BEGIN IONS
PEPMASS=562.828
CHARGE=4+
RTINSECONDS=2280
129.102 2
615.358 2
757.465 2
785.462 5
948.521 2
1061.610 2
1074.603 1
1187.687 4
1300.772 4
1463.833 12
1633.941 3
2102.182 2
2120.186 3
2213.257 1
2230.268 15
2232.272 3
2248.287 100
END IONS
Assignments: 1074.603 is y8, 1187.687 is y9 +I, 1300.772 is y10 +I, 1463.833 is y11 +Y, 1633.941 is y13 +GI, 2120.186 is y17, 615.358 is b5, 785.462 is b7 +GI, 948.521 is b8 +Y, 1061.610 is b9 +I, 2102.182 is b17, 129.102 is y1-H2O, 757.465 is a7, 2248.287 is precursor
Proposed peptides:
  KRKSDGIYIINLKRTWEK - fairly confident
Mods: none
Calculated mass: 2247.2852 Da
Intensity explained: 88%
Bond coverage: 7 of 17

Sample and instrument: Sample from Bos taurus. Note that the peptides were measured with no protease digestion.